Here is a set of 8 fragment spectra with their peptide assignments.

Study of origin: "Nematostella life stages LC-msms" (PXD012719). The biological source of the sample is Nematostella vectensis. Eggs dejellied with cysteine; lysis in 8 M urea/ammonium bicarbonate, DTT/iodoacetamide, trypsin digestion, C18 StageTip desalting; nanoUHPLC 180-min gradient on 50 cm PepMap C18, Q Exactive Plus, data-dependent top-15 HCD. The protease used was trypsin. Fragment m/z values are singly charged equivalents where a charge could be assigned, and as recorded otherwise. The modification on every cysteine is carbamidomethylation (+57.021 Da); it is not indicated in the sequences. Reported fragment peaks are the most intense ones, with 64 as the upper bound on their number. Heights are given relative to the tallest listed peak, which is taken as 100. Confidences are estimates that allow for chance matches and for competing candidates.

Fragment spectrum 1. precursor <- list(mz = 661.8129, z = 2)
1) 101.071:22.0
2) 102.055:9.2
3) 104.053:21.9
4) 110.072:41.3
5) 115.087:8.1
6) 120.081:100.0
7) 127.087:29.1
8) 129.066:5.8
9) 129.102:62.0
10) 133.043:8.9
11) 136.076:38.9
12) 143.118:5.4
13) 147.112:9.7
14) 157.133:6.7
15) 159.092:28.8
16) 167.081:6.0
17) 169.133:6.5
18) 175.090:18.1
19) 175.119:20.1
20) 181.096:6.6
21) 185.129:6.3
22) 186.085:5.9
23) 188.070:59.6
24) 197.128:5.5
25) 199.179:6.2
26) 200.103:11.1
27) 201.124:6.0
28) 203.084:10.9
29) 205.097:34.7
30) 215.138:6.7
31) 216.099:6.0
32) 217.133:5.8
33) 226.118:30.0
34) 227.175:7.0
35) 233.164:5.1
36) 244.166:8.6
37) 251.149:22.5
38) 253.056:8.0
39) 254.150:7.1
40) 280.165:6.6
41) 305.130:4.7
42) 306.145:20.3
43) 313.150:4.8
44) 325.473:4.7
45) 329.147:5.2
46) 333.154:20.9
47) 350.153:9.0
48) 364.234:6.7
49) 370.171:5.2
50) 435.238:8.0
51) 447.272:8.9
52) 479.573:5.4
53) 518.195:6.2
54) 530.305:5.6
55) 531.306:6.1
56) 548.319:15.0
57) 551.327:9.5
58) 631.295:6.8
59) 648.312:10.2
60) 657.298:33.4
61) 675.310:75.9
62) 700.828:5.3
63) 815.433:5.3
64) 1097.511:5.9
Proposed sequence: AMFANLPQSGTW
Confidence: 90%
Mods: none
Matched intensity: 42%
From protein: Membrane magnesium transporter (NEMVEDRAFT_v1g236755, A7RYN2)
Observed mass: 1321.611 Da
Ion assignments:
m/z 120.081: imm. F
m/z 675.310: y_6
m/z 205.097: y_1
m/z 657.298: y_6-H2O
m/z 159.092: imm. W
m/z 101.071: imm. Q
m/z 104.053: imm. M
m/z 333.154: internal FAN
m/z 306.145: y_2
m/z 175.090: a_2
m/z 203.084: b_2
m/z 648.312: b_6
m/z 350.153: b_3
m/z 631.295: b_6-NH3
m/z 370.171: internal PQSG
m/z 313.150: internal PQS

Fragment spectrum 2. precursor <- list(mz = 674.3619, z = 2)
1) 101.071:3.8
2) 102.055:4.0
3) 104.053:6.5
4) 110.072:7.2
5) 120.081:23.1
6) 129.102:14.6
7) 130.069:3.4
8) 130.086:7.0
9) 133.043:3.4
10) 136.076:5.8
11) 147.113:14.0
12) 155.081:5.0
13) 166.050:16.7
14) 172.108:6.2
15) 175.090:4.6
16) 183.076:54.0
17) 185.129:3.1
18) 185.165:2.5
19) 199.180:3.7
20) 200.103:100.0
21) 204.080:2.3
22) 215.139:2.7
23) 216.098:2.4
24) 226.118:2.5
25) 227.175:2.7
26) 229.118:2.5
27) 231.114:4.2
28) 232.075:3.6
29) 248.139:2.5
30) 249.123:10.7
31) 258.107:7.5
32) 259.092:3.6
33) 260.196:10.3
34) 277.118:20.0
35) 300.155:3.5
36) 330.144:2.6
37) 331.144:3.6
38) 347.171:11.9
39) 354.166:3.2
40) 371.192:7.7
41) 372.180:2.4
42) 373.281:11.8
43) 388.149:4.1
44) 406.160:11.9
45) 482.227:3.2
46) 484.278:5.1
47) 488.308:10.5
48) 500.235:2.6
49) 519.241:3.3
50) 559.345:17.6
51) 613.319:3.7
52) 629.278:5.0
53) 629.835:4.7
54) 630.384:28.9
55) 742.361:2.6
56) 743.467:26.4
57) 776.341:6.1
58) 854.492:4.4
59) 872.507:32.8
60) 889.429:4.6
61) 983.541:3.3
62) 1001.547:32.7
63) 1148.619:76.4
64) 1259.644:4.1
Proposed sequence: AQFEELAADLLK
Confidence: 99%
Mods: none
Matched intensity: 83%
From protein: Uncharacterized protein (NEMVEDRAFT_v1g233881, A7RFJ9)
Observed mass: 1346.709 Da
Ion assignments:
m/z 200.103: b_2
m/z 1148.619: y_10
m/z 183.076: b_2-NH3
m/z 872.507: y_8
m/z 1001.547: y_9
m/z 630.384: y_6
m/z 743.467: y_7
m/z 120.081: imm. F
m/z 277.118: internal FE
m/z 559.345: y_5
m/z 129.102: y_1-H2O
m/z 147.113: y_1
m/z 406.160: internal FEE
m/z 347.171: b_3
m/z 373.281: y_3
m/z 249.123: internal FE-CO
m/z 488.308: y_4
m/z 260.196: y_2
m/z 371.192: internal LAAD
m/z 258.107: internal AAD
m/z 130.086: y_1-NH3
m/z 172.108: a_2
m/z 629.835: y_11-H2O++
m/z 854.492: y_8-H2O
m/z 1259.644: y_11-NH3
m/z 388.149: internal FEE-H2O
m/z 102.055: imm. E
m/z 101.071: imm. Q
m/z 199.180: internal LL-CO
m/z 259.092: internal EE
m/z 300.155: internal ADL
m/z 983.541: y_9-H2O
m/z 519.241: internal FEEL
m/z 185.129: internal LA
m/z 227.175: internal LL
m/z 330.144: b_3-NH3
m/z 229.118: internal DL

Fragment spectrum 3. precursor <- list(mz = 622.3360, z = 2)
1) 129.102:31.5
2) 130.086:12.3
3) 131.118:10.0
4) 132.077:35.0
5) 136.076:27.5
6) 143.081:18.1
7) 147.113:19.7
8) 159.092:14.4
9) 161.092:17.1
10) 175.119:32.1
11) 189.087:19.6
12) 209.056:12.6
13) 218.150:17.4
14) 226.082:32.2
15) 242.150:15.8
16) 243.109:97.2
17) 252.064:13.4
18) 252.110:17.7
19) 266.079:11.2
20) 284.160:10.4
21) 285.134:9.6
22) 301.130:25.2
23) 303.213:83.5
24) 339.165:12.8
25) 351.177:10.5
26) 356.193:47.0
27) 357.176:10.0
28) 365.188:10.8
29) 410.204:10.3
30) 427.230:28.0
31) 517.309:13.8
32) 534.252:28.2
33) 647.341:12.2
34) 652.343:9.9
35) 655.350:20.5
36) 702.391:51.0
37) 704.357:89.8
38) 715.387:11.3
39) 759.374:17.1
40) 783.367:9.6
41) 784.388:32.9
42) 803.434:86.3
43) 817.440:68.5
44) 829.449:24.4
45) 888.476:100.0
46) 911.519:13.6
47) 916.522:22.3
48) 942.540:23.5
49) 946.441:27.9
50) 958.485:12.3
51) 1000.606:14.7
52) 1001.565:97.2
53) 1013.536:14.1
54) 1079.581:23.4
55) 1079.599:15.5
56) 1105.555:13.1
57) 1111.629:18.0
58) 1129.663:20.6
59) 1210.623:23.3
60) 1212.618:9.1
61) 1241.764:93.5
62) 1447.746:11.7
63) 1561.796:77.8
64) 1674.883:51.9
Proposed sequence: NQLALGLSNGEK
Confidence: 99%
Mods: none
Matched intensity: 38%
From protein: Apoptosis-inducing factor 1, mitochondrial (NEMVEDRAFT_v1g79630, A7RFR9)
Observed mass: 1242.657 Da
Ion assignments:
m/z 888.476: y_9
m/z 243.109: b_2
m/z 1001.565: y_10
m/z 704.357: y_7
m/z 817.440: y_8
m/z 356.193: b_3
m/z 226.082: b_2-NH3
m/z 129.102: y_1-H2O
m/z 534.252: y_5
m/z 427.230: b_4
m/z 147.113: y_1
m/z 242.150: internal ALG
m/z 339.165: b_3-NH3
m/z 130.086: y_1-NH3
m/z 647.341: y_6
m/z 410.204: b_4-NH3

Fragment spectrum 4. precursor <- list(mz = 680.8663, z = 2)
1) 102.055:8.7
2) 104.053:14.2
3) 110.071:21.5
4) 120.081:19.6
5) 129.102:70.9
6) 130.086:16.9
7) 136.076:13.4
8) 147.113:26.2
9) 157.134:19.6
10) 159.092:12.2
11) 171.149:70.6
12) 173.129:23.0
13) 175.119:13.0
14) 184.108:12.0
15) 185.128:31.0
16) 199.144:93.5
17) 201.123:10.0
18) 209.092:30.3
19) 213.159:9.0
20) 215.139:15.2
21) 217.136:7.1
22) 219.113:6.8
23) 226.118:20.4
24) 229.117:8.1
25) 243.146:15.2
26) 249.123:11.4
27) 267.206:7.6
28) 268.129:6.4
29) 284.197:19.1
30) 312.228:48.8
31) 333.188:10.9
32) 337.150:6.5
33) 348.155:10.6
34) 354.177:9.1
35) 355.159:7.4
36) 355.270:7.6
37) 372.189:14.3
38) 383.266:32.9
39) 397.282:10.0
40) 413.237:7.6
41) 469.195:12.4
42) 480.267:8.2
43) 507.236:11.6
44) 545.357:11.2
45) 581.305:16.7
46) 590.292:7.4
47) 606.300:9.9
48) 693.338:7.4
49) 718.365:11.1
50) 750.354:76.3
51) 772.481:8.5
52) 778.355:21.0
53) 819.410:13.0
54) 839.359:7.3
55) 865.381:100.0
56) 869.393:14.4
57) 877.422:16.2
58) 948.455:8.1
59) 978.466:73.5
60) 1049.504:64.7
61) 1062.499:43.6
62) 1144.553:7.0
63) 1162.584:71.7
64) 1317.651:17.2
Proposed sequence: VVLALDGSVNSMR
Confidence: 99%
Mods: none
Matched intensity: 56%
From protein: UspA domain-containing protein (NEMVEDRAFT_v1g244537, A7SDN9)
Observed mass: 1359.718 Da
Ion assignments:
m/z 865.381: y_8
m/z 199.144: b_2
m/z 750.354: y_7
m/z 978.466: y_9
m/z 1162.584: y_11
m/z 171.149: a_2
m/z 1049.504: y_10
m/z 312.228: b_3
m/z 383.266: b_4
m/z 185.128: internal LA
m/z 157.134: internal LA-CO
m/z 284.197: internal VLA
m/z 104.053: imm. M
m/z 175.119: y_1
m/z 507.236: y_4
m/z 397.282: internal VLAL
m/z 201.123: internal LD-CO
m/z 606.300: y_5
m/z 213.159: internal VL
m/z 229.117: internal LD
m/z 355.270: a_4
m/z 413.237: internal LALD
m/z 693.338: y_6

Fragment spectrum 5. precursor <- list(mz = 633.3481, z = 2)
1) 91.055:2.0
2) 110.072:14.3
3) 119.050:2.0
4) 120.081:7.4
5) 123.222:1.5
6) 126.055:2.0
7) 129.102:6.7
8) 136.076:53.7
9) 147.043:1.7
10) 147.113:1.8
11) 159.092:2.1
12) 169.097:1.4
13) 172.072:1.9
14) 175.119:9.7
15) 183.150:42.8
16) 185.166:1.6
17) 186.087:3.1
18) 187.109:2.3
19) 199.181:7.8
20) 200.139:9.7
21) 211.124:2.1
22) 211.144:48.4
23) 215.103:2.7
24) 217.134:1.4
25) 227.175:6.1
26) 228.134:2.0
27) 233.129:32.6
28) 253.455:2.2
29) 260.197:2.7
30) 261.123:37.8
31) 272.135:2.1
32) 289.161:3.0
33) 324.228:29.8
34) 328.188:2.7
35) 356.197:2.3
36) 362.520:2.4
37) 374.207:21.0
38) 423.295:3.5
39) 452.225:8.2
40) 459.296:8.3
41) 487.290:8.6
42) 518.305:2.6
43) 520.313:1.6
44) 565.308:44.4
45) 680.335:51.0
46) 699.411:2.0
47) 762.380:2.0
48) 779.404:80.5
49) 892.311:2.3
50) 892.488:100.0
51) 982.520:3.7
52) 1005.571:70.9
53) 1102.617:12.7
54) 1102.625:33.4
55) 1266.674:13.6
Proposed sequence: YPLLVDLYNR
Confidence: 99%
Mods: none
Matched intensity: 87%
From protein: Glutathione transferase (NEMVEDRAFT_v1g192646, A7SR87)
Observed mass: 1264.682 Da
Ion assignments:
m/z 892.488: y_7
m/z 779.404: y_6
m/z 1005.571: y_8
m/z 136.076: imm. Y
m/z 680.335: y_5
m/z 211.144: internal PL
m/z 565.308: y_4
m/z 183.150: internal PL-CO
m/z 261.123: b_2
m/z 1102.625: y_9
m/z 233.129: a_2
m/z 324.228: internal PLL
m/z 374.207: b_3
m/z 175.119: y_1
m/z 487.290: b_4
m/z 459.296: a_4
m/z 452.225: y_3
m/z 199.181: internal LL-CO
m/z 227.175: internal LL
m/z 423.295: internal PLLV
m/z 289.161: y_2
m/z 215.103: internal VD
m/z 328.188: internal LVD
m/z 356.197: b_3-H2O
m/z 187.109: internal VD-CO
m/z 272.135: y_2-NH3
m/z 762.380: y_6-NH3

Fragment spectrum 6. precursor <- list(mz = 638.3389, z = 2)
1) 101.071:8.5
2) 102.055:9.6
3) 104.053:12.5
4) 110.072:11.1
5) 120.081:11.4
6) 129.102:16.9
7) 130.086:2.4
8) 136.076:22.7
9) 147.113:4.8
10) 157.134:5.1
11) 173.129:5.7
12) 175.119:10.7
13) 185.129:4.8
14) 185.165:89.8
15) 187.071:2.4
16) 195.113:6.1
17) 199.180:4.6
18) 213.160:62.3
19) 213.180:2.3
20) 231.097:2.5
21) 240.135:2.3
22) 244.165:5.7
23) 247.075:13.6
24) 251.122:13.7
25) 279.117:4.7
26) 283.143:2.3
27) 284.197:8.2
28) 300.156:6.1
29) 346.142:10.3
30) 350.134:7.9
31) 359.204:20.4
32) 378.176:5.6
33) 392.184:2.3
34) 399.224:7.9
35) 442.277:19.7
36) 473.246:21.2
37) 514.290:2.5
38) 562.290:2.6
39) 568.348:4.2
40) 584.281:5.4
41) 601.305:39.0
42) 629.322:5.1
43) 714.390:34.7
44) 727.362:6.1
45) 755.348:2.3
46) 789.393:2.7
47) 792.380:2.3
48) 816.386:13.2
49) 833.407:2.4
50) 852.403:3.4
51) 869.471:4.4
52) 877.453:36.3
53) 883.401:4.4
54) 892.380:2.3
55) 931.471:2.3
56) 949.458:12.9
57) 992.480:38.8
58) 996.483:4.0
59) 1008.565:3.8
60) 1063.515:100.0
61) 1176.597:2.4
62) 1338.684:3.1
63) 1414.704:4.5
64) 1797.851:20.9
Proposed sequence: VLADYLQNPSR
Confidence: 99%
Mods: none
Matched intensity: 66%
From protein: Coatomer subunit epsilon (NEMVEDRAFT_v1g227384, A7SPR7)
Observed mass: 1274.663 Da
Ion assignments:
m/z 1063.515: y_9
m/z 185.165: a_2
m/z 213.160: b_2
m/z 601.305: y_5
m/z 992.480: y_8
m/z 877.453: y_7
m/z 714.390: y_6
m/z 136.076: imm. Y
m/z 473.246: y_4
m/z 359.204: y_3
m/z 175.119: y_1
m/z 101.071: imm. Q
m/z 284.197: b_3
m/z 350.134: internal ADY
m/z 399.224: b_4
m/z 300.156: internal LAD
m/z 584.281: y_5-NH3
m/z 157.134: internal LA-CO
m/z 185.129: internal LA
m/z 562.290: b_5
m/z 1176.597: y_10
m/z 187.071: internal AD
m/z 392.184: internal DYL

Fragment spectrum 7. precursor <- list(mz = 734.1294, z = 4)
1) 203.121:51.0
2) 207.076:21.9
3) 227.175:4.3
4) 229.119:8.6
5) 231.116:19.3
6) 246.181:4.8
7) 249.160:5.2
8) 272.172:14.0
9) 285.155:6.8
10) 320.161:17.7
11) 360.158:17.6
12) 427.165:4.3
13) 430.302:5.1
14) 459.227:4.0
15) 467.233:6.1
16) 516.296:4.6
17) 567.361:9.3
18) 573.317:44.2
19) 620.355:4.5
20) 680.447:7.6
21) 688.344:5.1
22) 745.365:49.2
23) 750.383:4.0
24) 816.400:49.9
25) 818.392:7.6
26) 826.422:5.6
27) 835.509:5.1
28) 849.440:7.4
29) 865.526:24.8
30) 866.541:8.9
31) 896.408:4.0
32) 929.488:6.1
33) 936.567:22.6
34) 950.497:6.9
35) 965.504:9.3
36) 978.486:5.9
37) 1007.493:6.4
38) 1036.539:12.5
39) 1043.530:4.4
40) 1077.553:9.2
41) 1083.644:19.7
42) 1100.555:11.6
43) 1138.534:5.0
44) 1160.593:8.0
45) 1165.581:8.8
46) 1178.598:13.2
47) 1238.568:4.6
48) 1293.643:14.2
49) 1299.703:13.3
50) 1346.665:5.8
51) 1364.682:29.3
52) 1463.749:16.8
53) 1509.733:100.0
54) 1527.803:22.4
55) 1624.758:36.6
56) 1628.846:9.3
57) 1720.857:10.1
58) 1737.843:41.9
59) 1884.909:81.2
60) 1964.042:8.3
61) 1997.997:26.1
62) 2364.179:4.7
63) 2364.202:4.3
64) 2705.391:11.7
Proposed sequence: LLSSVHDNVAEQAVWALGNIAGDGPLMR
Confidence: 99%
Mods: none
Matched intensity: 29%
From protein: Importin subunit alpha (NEMVEDRAFT_v1g195115, A7T055)
Observed mass: 2932.488 Da
Ion assignments:
m/z 816.400: y_8
m/z 745.365: y_7
m/z 573.317: y_5
m/z 1364.682: b_13
m/z 1463.749: b_14
m/z 1293.643: b_12
m/z 1036.539: b_10
m/z 1100.555: y_11
m/z 1720.857: b_16
m/z 965.504: b_9
m/z 1165.581: b_11
m/z 285.155: internal NVA
m/z 929.488: y_9
m/z 1346.665: b_13-H2O
m/z 688.344: y_6
m/z 516.296: y_4
m/z 1043.530: y_10
m/z 227.175: b_2

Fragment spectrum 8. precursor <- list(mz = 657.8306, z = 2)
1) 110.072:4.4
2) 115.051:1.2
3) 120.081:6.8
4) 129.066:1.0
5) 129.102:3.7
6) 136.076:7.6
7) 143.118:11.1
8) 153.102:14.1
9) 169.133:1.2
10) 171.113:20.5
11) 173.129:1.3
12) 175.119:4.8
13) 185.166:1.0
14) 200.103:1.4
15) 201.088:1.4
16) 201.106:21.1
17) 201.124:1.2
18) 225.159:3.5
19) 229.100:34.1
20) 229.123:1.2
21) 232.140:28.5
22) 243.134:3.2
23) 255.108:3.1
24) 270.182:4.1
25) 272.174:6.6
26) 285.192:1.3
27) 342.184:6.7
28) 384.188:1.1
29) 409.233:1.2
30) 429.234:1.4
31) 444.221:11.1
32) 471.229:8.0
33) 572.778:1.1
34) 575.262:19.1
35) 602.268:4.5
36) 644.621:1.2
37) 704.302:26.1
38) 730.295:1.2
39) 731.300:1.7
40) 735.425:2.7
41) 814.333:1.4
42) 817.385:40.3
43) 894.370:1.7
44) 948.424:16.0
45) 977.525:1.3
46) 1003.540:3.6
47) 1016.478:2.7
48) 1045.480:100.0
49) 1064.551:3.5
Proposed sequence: GLVPMIEMPDGR
Confidence: 99%
Mods: none
Matched intensity: 84%
From protein: Glutathione S-transferase omega (NEMVEDRAFT_v1g210927, A7SEA2)
Observed mass: 1313.647 Da
Ion assignments:
m/z 1045.480: y_9
m/z 817.385: y_7
m/z 229.100: internal PM
m/z 232.140: y_2
m/z 704.302: y_6
m/z 201.106: internal PM-CO
m/z 171.113: b_2
m/z 575.262: y_5
m/z 948.424: y_8
m/z 153.102: b_2-H2O
m/z 444.221: y_4
m/z 143.118: a_2
m/z 471.229: internal PMIE
m/z 342.184: internal PMI
m/z 175.119: y_1
m/z 602.268: internal PMIEM
m/z 270.182: b_3
m/z 243.134: internal IE
m/z 572.778: y_10++